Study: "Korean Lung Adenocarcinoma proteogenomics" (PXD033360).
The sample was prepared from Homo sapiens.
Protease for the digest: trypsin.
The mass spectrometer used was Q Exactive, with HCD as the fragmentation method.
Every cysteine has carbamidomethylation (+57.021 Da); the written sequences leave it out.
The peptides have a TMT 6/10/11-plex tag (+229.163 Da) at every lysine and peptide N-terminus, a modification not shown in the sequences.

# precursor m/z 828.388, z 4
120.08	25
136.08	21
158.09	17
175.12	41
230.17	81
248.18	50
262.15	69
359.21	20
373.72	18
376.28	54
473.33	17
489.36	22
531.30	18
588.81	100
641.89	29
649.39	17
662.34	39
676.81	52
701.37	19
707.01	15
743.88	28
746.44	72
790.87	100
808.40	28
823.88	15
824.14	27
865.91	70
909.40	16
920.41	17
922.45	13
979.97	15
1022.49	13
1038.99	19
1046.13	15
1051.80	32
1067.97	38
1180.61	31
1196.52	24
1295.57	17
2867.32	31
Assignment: ESKEEDFYEDLDRFEENGTQESR
Conf.: 0.99
Molecular formula: C135[13C]8H214N34[15N]2O54 | Share of listed intensity explained: 64% | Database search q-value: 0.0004 | Source protein: Guanylate cyclase soluble subunit beta-1 (GUCY1B1, Q02153) | Protein's organism: Homo sapiens | Stretches of unproven order: S2-E5, F14-E15, E16-E21
Peak labels: 120.08 -> imm F | 136.08 -> imm Y | 158.09 -> y1-NH3 | 175.12 -> y1 | 230.17 -> intact tag | 262.15 -> y2 | 359.21 -> b1 | 531.30 -> b5++ | 588.81 -> b6++ | 662.34 -> b7++ | 676.81 -> y11++ | 743.88 -> b8++ | 790.87 -> y13++ | 808.40 -> b9++ | 823.88 -> parent-H2O++++ | 824.14 -> parent-NH3++++ | 865.91 -> b10++ | 920.41 -> y8 | 922.45 -> b11++ | 979.97 -> b12++ | 1067.97 -> y17++ | 1196.52 -> y10